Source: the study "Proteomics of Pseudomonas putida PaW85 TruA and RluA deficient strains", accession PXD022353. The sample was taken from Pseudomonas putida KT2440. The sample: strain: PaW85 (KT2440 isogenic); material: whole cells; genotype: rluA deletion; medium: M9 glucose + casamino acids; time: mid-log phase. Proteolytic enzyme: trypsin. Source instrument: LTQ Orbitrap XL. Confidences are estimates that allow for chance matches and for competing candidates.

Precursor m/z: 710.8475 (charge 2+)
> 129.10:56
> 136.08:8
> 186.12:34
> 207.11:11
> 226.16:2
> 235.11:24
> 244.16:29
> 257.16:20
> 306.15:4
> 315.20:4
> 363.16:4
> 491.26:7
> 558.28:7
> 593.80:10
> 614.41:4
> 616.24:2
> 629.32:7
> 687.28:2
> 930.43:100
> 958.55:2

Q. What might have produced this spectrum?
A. YAAGKPAC(+57.02)ATDAPK
How sure: 99%

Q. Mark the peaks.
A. y9 (930.43), y1-H2O (129.10), internal-GK (186.12), y2 (244.16), b2 (235.11), internal-AGK (257.16), a2 (207.11), y12++ (593.80), imm. Y (136.08), b5 (491.26), y13++ (629.32), y11++ (558.28), b4 (363.16), y3 (315.20), b3 (306.15), internal-PAC(+57.02)ATD (616.24), y2-H2O (226.16)

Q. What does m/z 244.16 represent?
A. The peak at m/z 244.16 is assigned to y2, which represents the last 2 residues (PK), charge 1+.

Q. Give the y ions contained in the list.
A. y2, y3, y9, y11, y12 and y13.